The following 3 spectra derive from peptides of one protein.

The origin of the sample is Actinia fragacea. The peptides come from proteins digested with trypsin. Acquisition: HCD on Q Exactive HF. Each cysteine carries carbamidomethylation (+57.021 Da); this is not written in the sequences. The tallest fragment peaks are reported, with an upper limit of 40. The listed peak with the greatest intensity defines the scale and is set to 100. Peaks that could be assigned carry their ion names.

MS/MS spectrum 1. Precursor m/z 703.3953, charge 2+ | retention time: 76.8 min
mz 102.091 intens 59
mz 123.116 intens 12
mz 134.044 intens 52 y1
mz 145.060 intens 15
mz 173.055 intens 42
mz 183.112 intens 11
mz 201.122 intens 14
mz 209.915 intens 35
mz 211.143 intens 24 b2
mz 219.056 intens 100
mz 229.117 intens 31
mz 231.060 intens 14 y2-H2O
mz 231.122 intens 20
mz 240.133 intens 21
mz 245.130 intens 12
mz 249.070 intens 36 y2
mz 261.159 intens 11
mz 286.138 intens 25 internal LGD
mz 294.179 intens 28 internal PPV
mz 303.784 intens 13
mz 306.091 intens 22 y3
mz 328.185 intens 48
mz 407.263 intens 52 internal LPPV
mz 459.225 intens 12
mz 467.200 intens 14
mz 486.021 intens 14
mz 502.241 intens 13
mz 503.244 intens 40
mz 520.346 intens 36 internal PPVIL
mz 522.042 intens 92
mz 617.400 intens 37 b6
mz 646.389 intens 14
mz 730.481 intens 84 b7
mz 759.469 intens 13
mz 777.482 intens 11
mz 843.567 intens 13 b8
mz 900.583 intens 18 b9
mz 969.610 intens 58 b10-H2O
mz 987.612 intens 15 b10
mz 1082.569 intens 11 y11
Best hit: LPLPPVILGSLGDD
P(correct): 0.99

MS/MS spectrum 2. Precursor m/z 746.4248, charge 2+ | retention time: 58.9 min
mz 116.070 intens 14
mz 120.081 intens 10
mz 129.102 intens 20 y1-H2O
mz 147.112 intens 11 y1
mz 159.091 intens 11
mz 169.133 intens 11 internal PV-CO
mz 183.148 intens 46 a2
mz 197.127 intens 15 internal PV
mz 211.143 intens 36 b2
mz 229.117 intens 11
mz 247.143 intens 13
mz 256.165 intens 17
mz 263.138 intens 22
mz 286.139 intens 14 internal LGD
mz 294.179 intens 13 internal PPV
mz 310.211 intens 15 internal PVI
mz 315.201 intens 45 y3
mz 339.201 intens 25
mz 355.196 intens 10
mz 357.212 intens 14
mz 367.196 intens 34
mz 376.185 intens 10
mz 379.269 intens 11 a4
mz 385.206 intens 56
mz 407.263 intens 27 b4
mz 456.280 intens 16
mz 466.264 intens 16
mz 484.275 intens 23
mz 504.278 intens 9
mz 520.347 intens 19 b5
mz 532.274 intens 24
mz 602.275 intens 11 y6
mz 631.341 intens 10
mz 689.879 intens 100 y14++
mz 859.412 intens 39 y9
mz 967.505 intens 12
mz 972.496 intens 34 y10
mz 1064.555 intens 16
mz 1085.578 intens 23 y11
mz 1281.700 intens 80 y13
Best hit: LPPVILGSLGDDPAK
P(correct): 0.99

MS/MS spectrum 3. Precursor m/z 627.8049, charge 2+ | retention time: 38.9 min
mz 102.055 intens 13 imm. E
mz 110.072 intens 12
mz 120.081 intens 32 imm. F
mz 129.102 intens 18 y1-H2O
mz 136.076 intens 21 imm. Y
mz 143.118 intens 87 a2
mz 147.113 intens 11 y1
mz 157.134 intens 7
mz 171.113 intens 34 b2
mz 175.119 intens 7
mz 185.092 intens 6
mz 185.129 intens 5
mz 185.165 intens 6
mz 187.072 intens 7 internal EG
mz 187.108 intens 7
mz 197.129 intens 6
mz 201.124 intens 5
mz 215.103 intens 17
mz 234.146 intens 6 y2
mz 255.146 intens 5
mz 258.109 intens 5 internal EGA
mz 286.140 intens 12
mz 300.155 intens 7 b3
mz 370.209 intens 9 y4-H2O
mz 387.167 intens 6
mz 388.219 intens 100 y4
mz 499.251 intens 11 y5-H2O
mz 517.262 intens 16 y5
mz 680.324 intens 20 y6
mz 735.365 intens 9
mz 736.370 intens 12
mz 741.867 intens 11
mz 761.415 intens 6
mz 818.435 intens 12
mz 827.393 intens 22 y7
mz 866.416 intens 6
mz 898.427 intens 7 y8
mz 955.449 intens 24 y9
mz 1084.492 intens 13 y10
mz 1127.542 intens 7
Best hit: GIEGAFYEPGSK
P(correct): 0.99

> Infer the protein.
Cytosolic non-specific dipeptidase-like isoform X1 (LOC116307316, A0A6P8J1E9, Actinia tenebrosa).

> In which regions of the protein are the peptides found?
LPLPPVILGSLGDD (77-90), LPPVILGSLGDDPAK (79-93), GIEGAFYEPGSK (320-331).

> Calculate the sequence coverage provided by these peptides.
Of 475 residues, they cover 29 (6%).